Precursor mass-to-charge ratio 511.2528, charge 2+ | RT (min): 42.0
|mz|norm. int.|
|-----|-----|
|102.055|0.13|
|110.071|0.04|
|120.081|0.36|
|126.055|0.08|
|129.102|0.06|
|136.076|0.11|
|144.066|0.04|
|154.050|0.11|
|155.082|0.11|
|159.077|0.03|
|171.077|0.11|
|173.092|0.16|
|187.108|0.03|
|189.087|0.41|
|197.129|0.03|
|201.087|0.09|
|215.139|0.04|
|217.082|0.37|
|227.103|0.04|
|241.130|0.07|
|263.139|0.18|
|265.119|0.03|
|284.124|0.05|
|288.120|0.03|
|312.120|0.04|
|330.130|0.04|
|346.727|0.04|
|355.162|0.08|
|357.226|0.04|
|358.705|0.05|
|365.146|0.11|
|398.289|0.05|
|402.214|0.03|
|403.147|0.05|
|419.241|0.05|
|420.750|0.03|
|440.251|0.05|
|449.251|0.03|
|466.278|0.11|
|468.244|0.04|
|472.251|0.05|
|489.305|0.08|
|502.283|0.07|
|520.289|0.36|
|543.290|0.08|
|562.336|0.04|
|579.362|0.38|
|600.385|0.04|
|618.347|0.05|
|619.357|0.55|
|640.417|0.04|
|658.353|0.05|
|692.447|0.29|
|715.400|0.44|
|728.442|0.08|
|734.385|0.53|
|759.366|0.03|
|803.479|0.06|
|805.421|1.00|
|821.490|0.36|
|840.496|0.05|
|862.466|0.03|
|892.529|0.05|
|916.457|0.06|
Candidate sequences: {"SEADVTRPF": "confident"}
Mods: none | Elemental formula: C44H68N12O16 | Theoretical neutral mass: 1020.4876 Da | Mass error: +3.3 ppm | Explained intensity: 52% | Taxon: Homo sapiens | Precursor neutral mass: 1020.491 Da | Residues the ladder does not order: S1-E2, P8-F9
Assignments:
* 805.421 = y7
* 619.357 = y5
* 734.385 = y6
* 189.087 = a2
* 217.082 = b2
* 520.289 = y4
* 120.081 = Imm-F
* 263.139 = y2
* 102.055 = Imm-E
* 502.283 = y4-H2O
* 916.457 = y8-H2O
* 419.241 = y3
* 403.147 = b4
* 472.251 = internal DVTR
* 357.226 = internal VTR
* 402.214 = y3-NH3
* 288.120 = b3
* 759.366 = b7
Likely also present: EAEIIRKY/2 at m/z 511.29, with b2 201.087, b3 330.130, y3 466.278, y4 579.362, y5 692.447, y6 821.490, b7 840.496, y7 892.529

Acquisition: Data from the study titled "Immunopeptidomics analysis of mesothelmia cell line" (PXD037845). The sample under study is from Homo sapiens. Which protease was used? None; the peptides were measured undigested. The experiment used Orbitrap Fusion as its mass spectrometer.